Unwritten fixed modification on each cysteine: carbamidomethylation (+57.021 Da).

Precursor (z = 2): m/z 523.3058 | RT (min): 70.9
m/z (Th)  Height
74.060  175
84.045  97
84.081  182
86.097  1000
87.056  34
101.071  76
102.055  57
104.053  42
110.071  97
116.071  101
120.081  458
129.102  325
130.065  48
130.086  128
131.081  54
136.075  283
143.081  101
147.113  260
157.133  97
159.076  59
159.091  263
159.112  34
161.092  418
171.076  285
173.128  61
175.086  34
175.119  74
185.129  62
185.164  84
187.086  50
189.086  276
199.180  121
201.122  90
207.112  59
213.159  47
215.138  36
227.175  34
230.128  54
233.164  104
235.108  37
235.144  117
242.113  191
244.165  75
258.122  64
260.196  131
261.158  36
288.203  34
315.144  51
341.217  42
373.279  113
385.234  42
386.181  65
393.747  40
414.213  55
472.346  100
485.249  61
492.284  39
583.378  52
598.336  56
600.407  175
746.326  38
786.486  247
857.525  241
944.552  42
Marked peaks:
- y(1) +K, 147.113
- y(2) +L, 260.196
- y(3) +L, 373.279
- y(4) +V, 472.346
- y(5) +Q, 600.407
- y(6) +W, 786.486
- y(6)(2+), 393.747
- y(7) +A, 857.525
- y(8) +S, 944.552
- b(2) +TS, 189.086
- y(1)-18, 129.102
- y(1)-17, 130.086
- y(5)-17, 583.378
- y(6)-17(2+), 385.234
- b(2)-18, 171.076
- b(3)-18, 242.113
- a(1), 74.060
- a(2), 161.092
- int(SA-28), 131.081
- int(SA), 159.076
- int(VL-28), 185.164
- int(LL-28), 199.180
- int(VL), 213.159
- int(LL), 227.175
- int(AW-28), 230.128
- int(AW), 258.122
- int(WQ), 315.144
- int(QVL), 341.217
- int(AWQ), 386.181
- int(WQV), 414.213
- int(AWQV), 485.249
- imm Q-17, 84.045
- imm K-17, 84.081
- imm L/I, 86.097
- imm Q, 101.071
- imm W, 159.091
Leading candidate: TSAWQVLLK [high, 99%]
Molecular formula: C49H80N12O13; Precursor mass error: +0.3 ppm; Share of listed intensity explained: 71%; Bonds covered: 8 of 8; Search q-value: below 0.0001; Neutral mass: 1044.597 Da; Order not shown by the fragments: none

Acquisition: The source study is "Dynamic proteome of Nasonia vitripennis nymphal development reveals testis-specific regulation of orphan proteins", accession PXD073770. Sample: Nasonia vitripennis. Protein cleavage by trypsin. For these measurements the instrument was Q Exactive HF.